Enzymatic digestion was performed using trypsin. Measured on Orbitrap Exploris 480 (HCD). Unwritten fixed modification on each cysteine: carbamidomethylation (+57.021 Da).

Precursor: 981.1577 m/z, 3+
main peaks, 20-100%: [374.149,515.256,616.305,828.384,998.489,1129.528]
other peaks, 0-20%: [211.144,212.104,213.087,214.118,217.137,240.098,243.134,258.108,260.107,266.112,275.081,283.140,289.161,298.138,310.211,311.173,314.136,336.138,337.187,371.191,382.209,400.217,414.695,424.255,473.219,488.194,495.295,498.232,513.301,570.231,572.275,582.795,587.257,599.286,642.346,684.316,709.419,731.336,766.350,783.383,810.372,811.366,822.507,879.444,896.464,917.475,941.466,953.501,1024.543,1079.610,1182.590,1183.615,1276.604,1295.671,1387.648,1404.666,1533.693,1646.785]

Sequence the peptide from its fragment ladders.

With a charge of 3+, the precursor at m/z 981.1577 amounts to 2940.451 Da as a neutral molecule.

y fragments, read from the C-terminus, starting with one water and one proton (19.018):
y2 289.161: +270.143 = tentatively N + R, order unknown
y4 515.256: +226.095 = tentatively E + P, order unknown
y5 616.305: +101.049 = T
y6 731.336: +115.031 = D
y7 828.384: +97.048 = P
y8 941.466: +113.082 = L/I
y9 998.489: +57.023 = G
y10 1129.528: +131.039 = M
y11 1276.604: +147.076 = F
y12 1404.666: +128.062 = Q
y13 1533.693: +129.027 = E
y14 1646.785: +113.092 = L/I
Beyond the last y ion, up to the whole peptide (MH+): 1294.67 = an unread stretch

The b ions, taken from the N-terminus, build up from a proton (1.007):
b2 214.118: +213.111 = tentatively G + R, or N + V, order unknown
b3 374.149: +160.031 = C(+57.02)
b4 473.219: +99.070 = V
b5 587.257: +114.038 = N
b6 684.316: +97.059 = P
b7 783.383: +99.067 = V
b8 896.464: +113.081 = L/I
b? 1182.590: +286.126 = an unread stretch
b? 1295.671: +113.081 = L/I

Sequence with mass gaps: <213.111>CVNPVL<286.126>LLEQFMGLPDT<226.095><270.143>. L = Leu or Ile.

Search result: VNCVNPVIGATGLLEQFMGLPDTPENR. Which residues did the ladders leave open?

VN weighs 213.111, for the gap of 213.111.
GATG weighs 286.128, for the gap of 286.126.
PE weighs 226.095, for the gap of 226.095.
NR weighs 270.144, for the gap of 270.143.
The whole peptide comes to 2940.447 Da, against 2940.451 measured.

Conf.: confident
Labelled peaks:
- y2, 289.161
- y4, 515.256
- y5, 616.305
- y6, 731.336
- y7, 828.384
- y7^2, 414.695
- y8, 941.466
- y9, 998.489
- y10, 1129.528
- y11, 1276.604
- y12, 1404.666
- y13, 1533.693
- y14, 1646.785
- b2, 214.118
- b3, 374.149
- b4, 473.219
- b5, 587.257
- b6, 684.316
- b7, 783.383
- b8, 896.464
- b12, 1182.590
- b13, 1295.671
- y4-17, 498.232
- y5-17, 599.286
- y7-18, 810.372
- y7-17, 811.366
- y12-17, 1387.648
- b5-17, 570.231
- b7-17, 766.350
- b8-17, 879.444
- int(LP), 211.144
- int(NP), 212.104
- int(PD), 213.087
- int(EQ-18), 240.098
- int(LE), 243.134
- int(EQ), 258.108
- int(CV), 260.107
- int(NC), 275.081
- int(PVI), 310.211
- int(VNP), 311.173
- int(PDT), 314.136
- int(FMG), 336.138
- int(LEQ), 371.191
- int(NPVI), 424.255
- int(NCVN), 488.194